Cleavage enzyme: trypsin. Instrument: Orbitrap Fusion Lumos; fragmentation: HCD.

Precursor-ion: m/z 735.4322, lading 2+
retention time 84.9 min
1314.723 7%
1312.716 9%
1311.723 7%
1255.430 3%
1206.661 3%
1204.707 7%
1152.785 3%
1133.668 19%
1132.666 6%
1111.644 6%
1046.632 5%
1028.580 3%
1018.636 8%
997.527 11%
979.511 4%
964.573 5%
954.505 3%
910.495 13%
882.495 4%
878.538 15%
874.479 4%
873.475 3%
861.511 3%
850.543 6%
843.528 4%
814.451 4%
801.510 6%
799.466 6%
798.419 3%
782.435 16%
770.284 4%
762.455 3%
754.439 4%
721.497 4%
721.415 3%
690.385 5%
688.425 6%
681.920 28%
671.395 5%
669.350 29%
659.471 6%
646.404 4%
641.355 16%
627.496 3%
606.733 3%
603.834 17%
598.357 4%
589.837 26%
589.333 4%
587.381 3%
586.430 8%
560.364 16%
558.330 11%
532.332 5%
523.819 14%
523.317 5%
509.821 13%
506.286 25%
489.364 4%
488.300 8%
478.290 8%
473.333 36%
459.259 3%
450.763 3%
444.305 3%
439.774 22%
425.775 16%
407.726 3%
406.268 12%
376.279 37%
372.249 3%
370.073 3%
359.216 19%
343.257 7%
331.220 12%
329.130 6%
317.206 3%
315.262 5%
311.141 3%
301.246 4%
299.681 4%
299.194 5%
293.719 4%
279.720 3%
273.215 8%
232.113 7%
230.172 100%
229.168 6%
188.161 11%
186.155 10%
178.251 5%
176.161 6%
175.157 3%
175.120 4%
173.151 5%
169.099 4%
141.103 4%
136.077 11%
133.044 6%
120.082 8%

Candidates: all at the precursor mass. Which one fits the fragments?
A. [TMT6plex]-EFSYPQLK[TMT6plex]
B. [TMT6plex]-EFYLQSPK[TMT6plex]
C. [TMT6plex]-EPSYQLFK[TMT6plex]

(B)

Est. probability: 0.99
Assignments: y1 = 376.279, y2 = 473.333, y3 = 560.364, y4 = 688.425, y5 = 801.510, y6 = 964.573, y7 = 1111.644, b1 = 359.216, b2 = 506.286, b3 = 669.350, b4 = 782.435, b5 = 910.495, b6 = 997.527, y4-17 = 671.395, b6-18 = 979.511, a1 = 331.220, a2 = 478.290, a3 = 641.355, a4 = 754.439, a5 = 882.495, imm. F = 120.082, imm. Y = 136.077, cleaved tag = 230.172